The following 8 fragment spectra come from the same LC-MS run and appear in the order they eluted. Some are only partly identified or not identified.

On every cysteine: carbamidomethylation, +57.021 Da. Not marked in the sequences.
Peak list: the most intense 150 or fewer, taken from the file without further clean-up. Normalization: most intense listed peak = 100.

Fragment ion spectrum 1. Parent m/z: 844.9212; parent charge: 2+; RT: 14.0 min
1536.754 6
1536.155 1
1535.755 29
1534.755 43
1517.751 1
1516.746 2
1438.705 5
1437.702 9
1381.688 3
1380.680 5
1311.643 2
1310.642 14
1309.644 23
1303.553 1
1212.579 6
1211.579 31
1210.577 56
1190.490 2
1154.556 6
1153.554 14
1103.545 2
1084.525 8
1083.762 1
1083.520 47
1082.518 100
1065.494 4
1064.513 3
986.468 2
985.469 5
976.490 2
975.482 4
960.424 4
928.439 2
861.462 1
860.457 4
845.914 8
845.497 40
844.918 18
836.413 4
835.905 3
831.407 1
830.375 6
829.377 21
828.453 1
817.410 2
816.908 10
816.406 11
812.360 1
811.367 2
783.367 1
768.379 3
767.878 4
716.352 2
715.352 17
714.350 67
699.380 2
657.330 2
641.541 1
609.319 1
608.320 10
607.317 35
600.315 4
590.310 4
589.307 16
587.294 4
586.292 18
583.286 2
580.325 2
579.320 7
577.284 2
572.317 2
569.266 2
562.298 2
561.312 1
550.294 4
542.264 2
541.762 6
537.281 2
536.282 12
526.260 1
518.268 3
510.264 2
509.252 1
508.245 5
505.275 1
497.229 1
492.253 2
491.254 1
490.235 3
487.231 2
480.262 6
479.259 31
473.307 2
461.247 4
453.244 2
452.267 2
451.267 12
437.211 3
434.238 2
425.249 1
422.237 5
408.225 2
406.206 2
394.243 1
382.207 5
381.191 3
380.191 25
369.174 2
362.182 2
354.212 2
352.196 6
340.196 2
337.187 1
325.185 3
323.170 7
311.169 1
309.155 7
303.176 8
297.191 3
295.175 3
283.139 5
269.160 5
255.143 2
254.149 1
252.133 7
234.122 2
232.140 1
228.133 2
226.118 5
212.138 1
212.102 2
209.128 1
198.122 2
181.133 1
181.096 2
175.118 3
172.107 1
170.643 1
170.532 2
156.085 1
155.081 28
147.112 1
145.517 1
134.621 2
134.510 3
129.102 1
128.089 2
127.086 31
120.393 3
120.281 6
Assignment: GPPGAVGAPGVN[Deamidated]GAPGEAGR
Estimated probability: 99%
Elemental formula: C71H113N23O25; Backbone bonds with an ion: 17 of 19; Protein match: Collagen alpha-2(I) chain (COL1A2, O46392); Residues: 907-926; Taxon: Canis lupus
Labelled peaks:
127.086 a2
128.089 a2 isotope
155.081 b2
156.085 b2 isotope
175.118 y1
226.118 PGA internal
228.133 GAV internal
232.140 y2
234.122 b3-H2O
252.133 b3
254.149 PGV internal
283.139 GAPG internal
303.176 y3
309.155 b4
323.170 PPGA internal
325.185 PGAV internal
352.196 a5
362.182 b5-H2O
369.174 PGVN[Deamidated] internal
380.191 b5
381.191 b5 isotope
382.207 PGAVG internal
422.237 PPGAV internal
451.267 a6
452.267 a6 isotope
453.244 PGAVGA internal
461.247 b6-H2O
479.259 b6
480.262 b6 isotope
518.268 b7-H2O
536.282 b7
537.281 b7 isotope
541.762 y12++
542.264 y12++ isotope
569.266 y6-NH3
577.284 y13++
579.320 a8
580.325 a8 isotope
586.292 y6
587.294 y6 isotope
589.307 b8-H2O
590.310 b8-H2O isotope
607.317 b8
608.320 b8 isotope
609.319 b8 2nd isotope
657.330 y7
714.350 y8
715.352 y8 isotope
716.352 y8 2nd isotope
767.878 y18++
768.379 y18++ isotope
811.367 y9-H2O
816.406 y19++
816.908 y19++ isotope
817.410 y19++ 2nd isotope
829.377 y9
830.375 y9 isotope
835.905 prec-H2O++
836.413 prec-H2O++ isotope
844.918 prec++
860.457 b11
861.462 b11 isotope
928.439 y10
975.482 b12
976.490 b12 isotope
985.469 y11
986.468 y11 isotope
1064.513 y12-H2O
1065.494 y12-NH3
1082.518 y12
1083.520 y12 isotope
1084.525 y12 2nd isotope
1103.545 b14
1153.554 y13
1154.556 y13 isotope
1210.577 y14
1211.579 y14 isotope
1212.579 y14 2nd isotope
1309.644 y15
1310.642 y15 isotope
1311.643 y15 2nd isotope
1380.680 y16
1381.688 y16 isotope
1437.702 y17
1438.705 y17 isotope
1516.746 y18-H2O
1517.751 y18-H2O isotope
1534.755 y18
1535.755 y18 isotope
1536.754 y18 2nd isotope

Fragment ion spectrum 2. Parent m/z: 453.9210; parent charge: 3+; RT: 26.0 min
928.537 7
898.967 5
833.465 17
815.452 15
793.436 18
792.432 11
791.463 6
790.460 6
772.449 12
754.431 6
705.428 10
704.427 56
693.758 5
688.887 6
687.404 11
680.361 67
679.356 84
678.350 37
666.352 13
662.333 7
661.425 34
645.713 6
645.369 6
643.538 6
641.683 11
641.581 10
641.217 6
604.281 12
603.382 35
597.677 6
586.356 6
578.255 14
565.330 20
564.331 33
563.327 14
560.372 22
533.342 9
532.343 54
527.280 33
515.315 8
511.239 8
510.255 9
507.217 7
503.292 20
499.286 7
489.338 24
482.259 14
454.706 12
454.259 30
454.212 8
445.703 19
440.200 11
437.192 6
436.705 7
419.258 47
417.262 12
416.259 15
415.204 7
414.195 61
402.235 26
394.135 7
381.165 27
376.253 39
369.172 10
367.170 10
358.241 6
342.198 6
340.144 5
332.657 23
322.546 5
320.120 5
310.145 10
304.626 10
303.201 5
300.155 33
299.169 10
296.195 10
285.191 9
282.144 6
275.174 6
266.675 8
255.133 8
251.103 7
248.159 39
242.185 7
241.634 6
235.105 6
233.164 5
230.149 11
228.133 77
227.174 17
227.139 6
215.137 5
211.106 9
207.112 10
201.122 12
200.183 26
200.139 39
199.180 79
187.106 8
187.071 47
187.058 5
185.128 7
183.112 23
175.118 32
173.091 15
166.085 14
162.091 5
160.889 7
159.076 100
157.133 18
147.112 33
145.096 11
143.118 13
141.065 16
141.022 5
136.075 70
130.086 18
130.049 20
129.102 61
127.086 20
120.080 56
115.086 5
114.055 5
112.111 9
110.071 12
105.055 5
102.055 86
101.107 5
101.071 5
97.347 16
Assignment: DALNIETAIK[Carbamyl]TK
Estimated probability: 90%
Elemental formula: C58H102N16O21; Backbone bonds with an ion: 10 of 11
Labelled peaks:
101.107 imm(K)
102.055 imm(E)
129.102 y1-H2O
130.086 y1-NH3
147.112 y1
159.076 a2
187.071 b2
230.149 y2-H2O
248.159 y2
266.675 y4++
282.144 b3-H2O
299.169 ALN internal
300.155 b3
402.235 y3-NH3
414.195 b4
419.258 y3
499.286 a5
510.255 b5-NH3
515.315 y4-NH3
527.280 b5
532.343 y4
533.342 y4 isotope
586.356 y5-NH3
603.382 y5
687.404 y6-NH3
704.427 y6
705.428 y6 isotope
815.452 y7-H2O
833.465 y7
928.537 y8-H2O

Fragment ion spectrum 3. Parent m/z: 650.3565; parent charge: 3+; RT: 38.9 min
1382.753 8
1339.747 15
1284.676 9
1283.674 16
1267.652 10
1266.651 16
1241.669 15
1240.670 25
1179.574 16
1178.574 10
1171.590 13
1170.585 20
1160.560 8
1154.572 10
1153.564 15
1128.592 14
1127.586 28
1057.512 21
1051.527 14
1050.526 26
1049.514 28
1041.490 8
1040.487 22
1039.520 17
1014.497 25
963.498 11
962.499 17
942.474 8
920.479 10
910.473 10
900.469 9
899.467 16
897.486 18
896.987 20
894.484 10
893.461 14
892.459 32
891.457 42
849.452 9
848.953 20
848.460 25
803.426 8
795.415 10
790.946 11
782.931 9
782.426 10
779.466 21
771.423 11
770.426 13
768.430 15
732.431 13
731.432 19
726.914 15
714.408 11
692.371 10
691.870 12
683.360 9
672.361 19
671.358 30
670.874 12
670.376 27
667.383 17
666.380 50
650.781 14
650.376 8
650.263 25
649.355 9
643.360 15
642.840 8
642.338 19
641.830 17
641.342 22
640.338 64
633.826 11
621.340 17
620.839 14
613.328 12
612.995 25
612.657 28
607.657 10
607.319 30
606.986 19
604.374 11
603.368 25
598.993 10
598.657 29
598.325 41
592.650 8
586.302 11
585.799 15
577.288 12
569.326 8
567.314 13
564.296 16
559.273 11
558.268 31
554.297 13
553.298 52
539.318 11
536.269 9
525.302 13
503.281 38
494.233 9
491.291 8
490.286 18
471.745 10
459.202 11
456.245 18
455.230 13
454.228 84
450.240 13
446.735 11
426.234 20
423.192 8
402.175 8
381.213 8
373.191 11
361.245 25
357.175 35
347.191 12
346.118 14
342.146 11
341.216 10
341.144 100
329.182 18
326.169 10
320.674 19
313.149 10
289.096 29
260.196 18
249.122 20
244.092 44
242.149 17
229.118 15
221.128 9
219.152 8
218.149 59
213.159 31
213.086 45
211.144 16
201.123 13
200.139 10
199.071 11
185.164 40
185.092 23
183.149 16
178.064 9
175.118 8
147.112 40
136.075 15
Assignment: not identified

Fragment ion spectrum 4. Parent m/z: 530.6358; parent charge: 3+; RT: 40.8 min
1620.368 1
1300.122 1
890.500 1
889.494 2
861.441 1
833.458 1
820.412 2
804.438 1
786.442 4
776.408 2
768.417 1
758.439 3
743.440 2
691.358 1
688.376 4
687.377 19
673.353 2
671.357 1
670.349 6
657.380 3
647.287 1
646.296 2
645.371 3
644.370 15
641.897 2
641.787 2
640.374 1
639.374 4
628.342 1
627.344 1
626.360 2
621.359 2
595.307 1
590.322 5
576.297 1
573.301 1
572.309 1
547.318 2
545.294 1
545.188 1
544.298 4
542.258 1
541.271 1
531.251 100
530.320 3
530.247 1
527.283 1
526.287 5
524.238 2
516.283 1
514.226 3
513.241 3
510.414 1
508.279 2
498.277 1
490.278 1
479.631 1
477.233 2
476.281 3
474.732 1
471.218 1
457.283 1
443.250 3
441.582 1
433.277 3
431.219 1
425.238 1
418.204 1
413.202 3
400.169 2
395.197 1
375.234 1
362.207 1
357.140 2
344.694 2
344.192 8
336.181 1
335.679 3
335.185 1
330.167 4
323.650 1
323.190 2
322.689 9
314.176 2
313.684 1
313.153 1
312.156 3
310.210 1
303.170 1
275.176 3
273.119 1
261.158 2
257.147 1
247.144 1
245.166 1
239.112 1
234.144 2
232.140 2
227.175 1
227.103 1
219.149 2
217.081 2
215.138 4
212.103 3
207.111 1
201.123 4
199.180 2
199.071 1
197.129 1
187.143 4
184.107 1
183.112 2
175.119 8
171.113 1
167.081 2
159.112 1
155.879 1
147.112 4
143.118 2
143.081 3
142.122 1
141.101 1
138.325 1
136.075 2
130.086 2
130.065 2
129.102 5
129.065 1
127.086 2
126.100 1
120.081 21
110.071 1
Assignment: LTLDTIFVPNTGK[Carbamyl]K
Estimated probability: 90%
Elemental formula: C72H120N18O22; Backbone bonds with an ion: 10 of 13
Labelled peaks:
120.081 imm(F)
129.102 y1-H2O
130.086 y1-NH3
147.112 y1
184.107 PN-CO internal
187.143 a2
197.129 b2-H2O
199.071 DT-H2O internal
212.103 PN internal
215.138 b2
217.081 DT internal
219.149 FV-CO internal
247.144 FV internal
261.158 IF internal
273.119 NTG internal
310.210 b3-H2O
312.156 TLD-H2O internal
330.167 TLD internal
335.185 y6-H2O++
335.679 y6-NH3++
336.181 y6-NH3++ isotope
344.192 y6++
344.694 y6++ isotope
362.207 TIF internal
375.234 y3
425.238 b4-H2O
443.250 b4
457.283 IFVP internal
476.281 y4
477.233 DTIF internal
526.287 b5-H2O
541.271 PNTGK[Carbamyl] internal
544.298 b5
572.309 y5-H2O
573.301 y5-NH3
590.322 y5
639.374 b6-H2O
640.374 b6-H2O isotope
657.380 b6
670.349 y6-NH3
671.357 y6-NH3 isotope
687.377 y6
688.376 y6 isotope
786.442 y7

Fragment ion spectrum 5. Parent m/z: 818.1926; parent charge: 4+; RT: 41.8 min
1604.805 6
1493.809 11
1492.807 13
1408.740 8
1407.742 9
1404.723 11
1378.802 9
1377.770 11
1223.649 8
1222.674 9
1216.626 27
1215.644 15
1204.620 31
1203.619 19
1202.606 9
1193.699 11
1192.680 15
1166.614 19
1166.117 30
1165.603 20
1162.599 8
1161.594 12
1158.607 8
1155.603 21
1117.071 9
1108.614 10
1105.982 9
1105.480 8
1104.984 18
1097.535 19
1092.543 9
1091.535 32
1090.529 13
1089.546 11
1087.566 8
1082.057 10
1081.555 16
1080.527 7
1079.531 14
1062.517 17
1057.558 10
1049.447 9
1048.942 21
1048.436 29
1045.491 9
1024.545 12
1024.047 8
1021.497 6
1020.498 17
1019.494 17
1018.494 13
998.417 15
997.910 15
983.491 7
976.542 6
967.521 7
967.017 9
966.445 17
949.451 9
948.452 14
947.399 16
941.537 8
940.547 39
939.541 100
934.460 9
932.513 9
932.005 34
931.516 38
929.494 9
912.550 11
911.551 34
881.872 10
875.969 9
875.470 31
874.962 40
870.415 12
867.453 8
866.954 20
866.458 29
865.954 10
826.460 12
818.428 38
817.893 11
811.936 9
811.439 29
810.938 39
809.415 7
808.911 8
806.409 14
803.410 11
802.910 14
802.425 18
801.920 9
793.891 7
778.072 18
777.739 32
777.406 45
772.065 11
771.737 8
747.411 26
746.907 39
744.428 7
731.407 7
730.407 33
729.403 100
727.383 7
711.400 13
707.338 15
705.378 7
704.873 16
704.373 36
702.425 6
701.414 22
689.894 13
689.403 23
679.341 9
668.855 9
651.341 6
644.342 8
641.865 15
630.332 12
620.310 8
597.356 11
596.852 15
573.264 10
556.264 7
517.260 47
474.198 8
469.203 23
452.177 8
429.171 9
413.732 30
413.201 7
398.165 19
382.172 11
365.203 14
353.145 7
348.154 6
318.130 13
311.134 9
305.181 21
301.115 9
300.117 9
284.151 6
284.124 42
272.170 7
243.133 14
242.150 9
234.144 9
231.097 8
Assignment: TARPFGVPLPADNALQQN[Deamidated]GQPLRPLVPDASK isolated at M+1
Estimated probability: 90%
Elemental formula: C145H234N42O44; Backbone bonds with an ion: 18 of 30
Labelled peaks:
234.144 y2
242.150 LQ internal
284.124 PAD internal
301.115 ADN internal
305.181 y3
365.203 b7++
398.165 PADN internal
413.732 b8++
429.171 QQN[Deamidated]G internal
469.203 PADNA internal
517.260 y5
596.852 y11++
597.356 y11++ isotope
630.332 b6
668.855 b13++
689.403 y13++
704.373 b14++
704.873 b14++ isotope
705.378 b14++ 2nd isotope
711.400 b7-H2O
729.403 b7
730.407 b7 isotope
731.407 b7 2nd isotope
746.907 y14++
747.411 y14++ isotope
777.406 y22+++
777.739 y22+++ isotope
778.072 y22+++ 2nd isotope
801.920 y15-H2O++
802.425 y15-NH3++
810.938 y15++
811.439 y15++ isotope
811.936 y15++ 2nd isotope
826.460 b8
865.954 y16-H2O++
866.458 y16-NH3++
866.954 y16-NH3++ isotope
867.453 y16-NH3++ 2nd isotope
874.962 y16++
875.470 y16++ isotope
875.969 y16++ 2nd isotope
931.516 y17++
939.541 b9
940.547 b9 isotope
967.017 y18++
967.521 y18++ isotope
1024.047 y19++
1024.545 y19++ isotope
1081.555 y20++
1082.057 y20++ isotope
1087.566 b21++
1117.071 y21++
1165.603 y22++
1192.680 y11
1204.620 b12-H2O
1222.674 b12
1377.770 y13
1407.742 b14
1408.740 b14 isotope
1492.807 y14
1493.809 y14 isotope

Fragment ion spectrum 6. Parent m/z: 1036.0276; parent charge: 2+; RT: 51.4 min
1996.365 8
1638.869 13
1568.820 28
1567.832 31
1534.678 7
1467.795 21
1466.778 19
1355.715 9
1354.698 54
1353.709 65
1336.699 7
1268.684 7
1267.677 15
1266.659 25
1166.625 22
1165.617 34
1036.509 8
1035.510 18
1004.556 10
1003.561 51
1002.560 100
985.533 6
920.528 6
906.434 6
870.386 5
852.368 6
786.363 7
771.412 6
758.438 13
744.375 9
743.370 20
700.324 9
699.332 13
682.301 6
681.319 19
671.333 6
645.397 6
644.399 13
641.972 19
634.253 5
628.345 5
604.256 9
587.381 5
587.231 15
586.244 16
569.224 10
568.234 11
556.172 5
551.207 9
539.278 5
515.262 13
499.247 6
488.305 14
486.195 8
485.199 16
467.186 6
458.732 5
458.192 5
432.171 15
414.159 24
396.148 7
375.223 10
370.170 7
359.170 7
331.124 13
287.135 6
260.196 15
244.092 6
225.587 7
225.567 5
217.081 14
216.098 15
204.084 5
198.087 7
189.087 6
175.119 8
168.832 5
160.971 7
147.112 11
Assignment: SENTATLSTYPFNGVIDLK isolated at M+1
Estimated probability: 99%
Elemental formula: C92H144N22O32; Backbone bonds with an ion: 15 of 18
Labelled peaks:
147.112 y1
189.087 a2
198.087 NT-H2O internal
216.098 NT internal
217.081 b2
244.092 EN internal
260.196 y2
287.135 NTA internal
331.124 b3
359.170 PFN internal
375.223 y3
414.159 b4-H2O
432.171 b4
485.199 b5-H2O
488.305 y4
515.262 PFNGV internal
586.244 b6-H2O
587.231 b6-NH3
604.256 b6
628.345 PFNGVI internal
644.399 y6
645.397 y6 isotope
699.332 b7-H2O
758.438 y7
786.363 b8-H2O
985.533 y9-NH3
1002.560 y9
1003.561 y9 isotope
1004.556 y9 2nd isotope
1165.617 y10
1166.625 y10 isotope
1266.659 y11
1353.709 y12
1466.778 y13
1567.832 y14
1638.869 y15

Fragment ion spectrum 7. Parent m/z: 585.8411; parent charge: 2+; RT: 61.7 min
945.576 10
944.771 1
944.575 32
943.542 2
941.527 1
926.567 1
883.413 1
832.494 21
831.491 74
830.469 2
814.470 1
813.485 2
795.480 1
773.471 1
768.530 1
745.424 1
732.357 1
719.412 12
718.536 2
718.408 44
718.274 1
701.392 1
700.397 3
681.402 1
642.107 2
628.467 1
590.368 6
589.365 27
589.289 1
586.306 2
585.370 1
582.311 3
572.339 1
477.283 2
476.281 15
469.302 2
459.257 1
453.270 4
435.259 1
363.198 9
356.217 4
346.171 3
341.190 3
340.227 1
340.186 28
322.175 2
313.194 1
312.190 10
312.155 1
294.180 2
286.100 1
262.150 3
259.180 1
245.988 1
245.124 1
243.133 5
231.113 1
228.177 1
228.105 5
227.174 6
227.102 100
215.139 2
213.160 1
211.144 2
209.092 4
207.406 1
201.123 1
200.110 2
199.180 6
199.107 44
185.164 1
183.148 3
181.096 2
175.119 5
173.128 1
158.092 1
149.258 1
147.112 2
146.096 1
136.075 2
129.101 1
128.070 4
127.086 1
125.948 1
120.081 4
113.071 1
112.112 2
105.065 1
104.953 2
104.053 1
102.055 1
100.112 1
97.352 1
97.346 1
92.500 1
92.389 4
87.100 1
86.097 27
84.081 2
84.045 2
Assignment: [Delta:H(2)C(2)]-EAILELITSR
Estimated probability: 85%
Backbone bonds with an ion: 8 of 9
Labelled peaks:
84.045 imm(E-H2O)
86.097 imm(L/I)
87.100 imm(L/I) isotope
102.055 imm(E)
128.070 a1
158.092 y1-NH3
175.119 y1
199.107 a2
199.180 IL-CO internal
200.110 a2 isotope
209.092 b2-H2O
215.139 IT internal
227.102 b2
227.174 IL internal
228.105 b2 isotope
228.177 IL internal isotope
243.133 LE internal
245.124 y2-NH3
262.150 y2
312.190 a3
313.194 a3 isotope
322.175 b3-H2O
340.186 b3
341.190 b3 isotope
346.171 y3-NH3
356.217 ILE internal
363.198 y3
435.259 b4-H2O
453.270 b4
459.257 y4-NH3
469.302 ILEL internal
476.281 y4
477.283 y4 isotope
572.339 y5-NH3
582.311 b5
589.365 y5
590.368 y5 isotope
700.397 y6-H2O
718.408 y6
719.412 y6 isotope
813.485 y7-H2O
814.470 y7-NH3
831.491 y7
832.494 y7 isotope
926.567 y8-H2O
944.575 y8
945.576 y8 isotope

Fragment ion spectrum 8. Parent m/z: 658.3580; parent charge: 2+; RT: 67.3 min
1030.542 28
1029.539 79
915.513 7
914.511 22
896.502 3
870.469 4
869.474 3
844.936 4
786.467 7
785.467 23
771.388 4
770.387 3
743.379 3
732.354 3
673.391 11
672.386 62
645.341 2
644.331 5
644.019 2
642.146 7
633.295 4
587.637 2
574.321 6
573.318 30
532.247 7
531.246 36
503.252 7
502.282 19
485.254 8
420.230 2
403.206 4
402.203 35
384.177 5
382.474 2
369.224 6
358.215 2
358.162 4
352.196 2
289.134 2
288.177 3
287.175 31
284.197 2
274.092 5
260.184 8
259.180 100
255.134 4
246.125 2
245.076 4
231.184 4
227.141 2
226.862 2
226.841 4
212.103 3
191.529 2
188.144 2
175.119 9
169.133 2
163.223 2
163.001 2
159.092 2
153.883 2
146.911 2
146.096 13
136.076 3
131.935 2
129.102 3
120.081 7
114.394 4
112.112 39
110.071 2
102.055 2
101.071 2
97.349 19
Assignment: [Delta:H(2)C(2)]-FLDEIVAPVMR
Estimated probability: 90%
Backbone bonds with an ion: 7 of 10; Protein match: Prenylcysteine oxidase 1 (PCYOX1, A0A8C0QQV5); Residues: 212-222; Taxon: Canis lupus
Labelled peaks:
102.055 imm(E)
120.081 imm(F)
146.096 a1
175.119 y1
245.076 DE internal
259.180 a2
260.184 a2 isotope
284.197 IVA internal
287.175 b2
288.177 b2 isotope
289.134 y2-NH3
358.162 LDE internal
402.203 b3
403.206 b3 isotope
485.254 y4-NH3
502.282 y4
503.252 a4
531.246 b4
532.247 b4 isotope
573.318 y5
574.321 y5 isotope
644.331 b5
672.386 y6
673.391 y6 isotope
785.467 y7
786.467 y7 isotope
896.502 y8-H2O
914.511 y8
915.513 y8 isotope
1029.539 y9
1030.542 y9 isotope

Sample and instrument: Taxonomy: Canis lupus lupus. Proteins extracted in urea/TEAB with protease inhibitor (EasyPep kit), reduced with TCEP, alkylated with iodoacetamide, digested 3 h, cleaned up, dried and resuspended in 0.1% formic acid; analysed on a Q Exactive. The enzyme used for digestion was trypsin. Instrument: Q Exactive.